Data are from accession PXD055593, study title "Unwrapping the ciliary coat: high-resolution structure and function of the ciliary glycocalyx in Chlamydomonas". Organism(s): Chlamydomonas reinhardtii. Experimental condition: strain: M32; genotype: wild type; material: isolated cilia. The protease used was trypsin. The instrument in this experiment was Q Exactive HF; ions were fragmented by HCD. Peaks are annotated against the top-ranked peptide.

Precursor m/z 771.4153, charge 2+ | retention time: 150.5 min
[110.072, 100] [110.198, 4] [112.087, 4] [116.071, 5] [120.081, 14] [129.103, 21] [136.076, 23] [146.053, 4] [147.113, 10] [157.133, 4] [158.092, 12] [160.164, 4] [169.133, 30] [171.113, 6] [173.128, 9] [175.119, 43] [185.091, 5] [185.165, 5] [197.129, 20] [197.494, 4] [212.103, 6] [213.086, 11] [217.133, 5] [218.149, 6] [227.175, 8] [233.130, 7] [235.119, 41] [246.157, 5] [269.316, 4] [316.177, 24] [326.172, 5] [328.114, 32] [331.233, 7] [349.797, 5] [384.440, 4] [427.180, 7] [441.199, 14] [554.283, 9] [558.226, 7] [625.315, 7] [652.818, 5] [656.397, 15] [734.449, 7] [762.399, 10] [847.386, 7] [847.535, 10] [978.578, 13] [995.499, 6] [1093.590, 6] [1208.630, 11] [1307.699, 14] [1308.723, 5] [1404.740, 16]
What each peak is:
ion	m/z
y_1	175.12
y_6	734.45
y_7	847.54
y_8	978.58
y_9	1093.59
y_10	1208.63
y_11	1307.70
y_12	1404.74
b_2	235.12
y_1-NH3	158.09
b_3-H2O	316.18
b_8-H2O	847.39
prec-H2O++	762.40
int(PV-CO)	169.13
int(LG)	171.11
int(PV)	197.13
int(IL)	227.18
int(PVDD)	427.18
imm H	110.07
imm R-NH3	112.09
imm Y	136.08
ID: HPVDDMLGLYILR (almost certain)
Modifications: none
Formula: C70H112N18O19S
Calculated mass: 1540.8072 Da
Mass error: +5.7 ppm
From protein: Calpain catalytic domain-containing protein (CHLRE_10g448850v5, A0A2K3DB06)
Neutral mass: 1540.816 Da
Order not fixed by the main ion series: G8-L12